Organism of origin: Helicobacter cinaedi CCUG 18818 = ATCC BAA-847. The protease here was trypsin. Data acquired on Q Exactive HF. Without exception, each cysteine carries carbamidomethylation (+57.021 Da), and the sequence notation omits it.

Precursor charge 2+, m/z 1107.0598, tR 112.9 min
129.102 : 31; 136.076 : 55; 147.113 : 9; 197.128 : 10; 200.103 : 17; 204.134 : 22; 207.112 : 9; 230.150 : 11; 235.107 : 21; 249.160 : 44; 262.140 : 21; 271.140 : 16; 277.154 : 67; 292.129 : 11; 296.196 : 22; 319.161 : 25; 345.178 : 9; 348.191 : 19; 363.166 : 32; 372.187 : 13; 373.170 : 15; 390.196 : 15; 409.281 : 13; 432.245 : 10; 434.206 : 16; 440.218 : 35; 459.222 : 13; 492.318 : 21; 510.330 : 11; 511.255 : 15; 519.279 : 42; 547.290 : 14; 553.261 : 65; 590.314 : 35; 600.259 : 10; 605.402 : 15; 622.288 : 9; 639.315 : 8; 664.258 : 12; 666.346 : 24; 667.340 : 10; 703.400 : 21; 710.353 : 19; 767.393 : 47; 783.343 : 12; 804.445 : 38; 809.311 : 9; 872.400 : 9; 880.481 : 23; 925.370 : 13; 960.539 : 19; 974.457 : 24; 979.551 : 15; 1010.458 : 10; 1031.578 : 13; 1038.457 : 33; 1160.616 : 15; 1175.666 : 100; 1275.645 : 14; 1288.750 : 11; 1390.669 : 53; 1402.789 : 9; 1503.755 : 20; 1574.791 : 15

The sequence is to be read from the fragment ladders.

The neutral mass of the precursor (m/z 1107.0598, 2+) is 2212.105 Da.

y series (read from the C-terminus; start 19.018, water plus a proton):
y1 147.113: +128.095 = K
y2 262.140: +115.027 = D
y3 390.196: +128.056 = Q
y4 553.261: +163.065 = Y
y5 666.346: +113.085 = L/I
y6 767.393: +101.047 = T
y7 880.481: +113.088 = L/I
y8 979.551: +99.070 = V
y10 1175.666: +196.115 = a gap, perhaps P + V
y11 1288.750: +113.084 = L/I
y12 1402.789: +114.039 = N
MH+ exceeds the last y ion by 810.32, corresponding to a stretch of undetermined residues

b series, N-terminal residue first, counted from a proton (1.007):
b2 230.150: +229.143 = a gap, perhaps K + T
b3 345.178: +115.028 = D
b 664.258: +319.080 = a stretch of undetermined residues
b 925.370: +261.112 = a gap, perhaps F + N
b 1038.457: +113.087 = L/I

Between the cleavages of b 664.258 and y 1402.789, by the precursor mass: 147.07 = F

These steps get as far as (229.143 Da)D(319.080 Da)FNL(196.115 Da)VLTLYQDK, leaving the gaps open. Leu and Ile weigh the same, so both are written L.

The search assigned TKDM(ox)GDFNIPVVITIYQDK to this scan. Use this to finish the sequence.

229.143 = TK (calculated 229.143)
319.080 = M(ox)GD (calculated 319.084)
196.115 = PV (calculated 196.121)
Whole peptide: calculated 2212.109 Da, measured 2212.105.

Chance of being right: 99%
Labelled peaks: y10 (1175.67), y4 (553.26), imm(Y) (136.08), y6 (767.39), b9 (1038.46), y1-H2O (129.10), y5 (666.35), b9-CH4SO (974.46), y7 (880.48), int. PVV (296.20), y2 (262.14), y3-NH3 (373.17), y3 (390.20), y8 (979.55), b8 (925.37), int. IPVV (409.28), y3-H2O (372.19), b6 (664.26), int. PVVIT (510.33), y11 (1288.75), b2 (230.15), b6-CH4SO (600.26), a9 (1010.46), b3 (345.18), y1 (147.11), y12 (1402.79)